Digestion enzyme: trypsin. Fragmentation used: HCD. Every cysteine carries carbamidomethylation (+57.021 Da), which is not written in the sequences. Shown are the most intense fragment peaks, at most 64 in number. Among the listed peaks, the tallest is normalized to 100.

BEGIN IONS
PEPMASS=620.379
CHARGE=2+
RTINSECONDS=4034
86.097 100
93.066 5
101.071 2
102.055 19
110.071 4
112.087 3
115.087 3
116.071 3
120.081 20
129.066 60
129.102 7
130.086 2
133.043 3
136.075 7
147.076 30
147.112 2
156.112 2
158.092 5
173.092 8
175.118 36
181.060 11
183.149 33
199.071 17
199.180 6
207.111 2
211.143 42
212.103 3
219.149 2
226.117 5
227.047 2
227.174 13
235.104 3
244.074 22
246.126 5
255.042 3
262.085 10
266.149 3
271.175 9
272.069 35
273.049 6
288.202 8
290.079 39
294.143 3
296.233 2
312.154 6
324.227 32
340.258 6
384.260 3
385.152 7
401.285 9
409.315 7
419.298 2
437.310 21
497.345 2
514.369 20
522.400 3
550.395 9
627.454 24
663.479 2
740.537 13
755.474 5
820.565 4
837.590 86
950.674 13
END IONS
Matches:
- ECLPLILIIR, 50%
- ECLPLILILR, 50%
Explained peaks under the best match: {"86.097": "immonium L/I", "837.590": "y7", "211.143": "internal LP", "290.079": "b2", "175.118": "y1", "272.069": "b2-H2O", "183.149": "internal LP-CO", "324.227": "internal LPL", "627.454": "y5", "437.310": "internal LPLI", "514.369": "y4", "102.055": "a1", "740.537": "y6", "227.174": "internal LI", "950.674": "y8", "262.085": "a2", "271.175": "y2-NH3", "401.285": "y3", "550.395": "internal PLILI", "288.202": "y2", "385.152": "b3-H2O", "199.180": "internal LI-CO", "340.258": "internal LIL", "158.092": "y1-NH3", "820.565": "y7-NH3", "133.043": "immonium C(cam)", "112.087": "immonium R-NH3", "384.260": "y3-NH3", "663.479": "internal PLILII", "419.298": "y7++", "497.345": "y4-NH3"}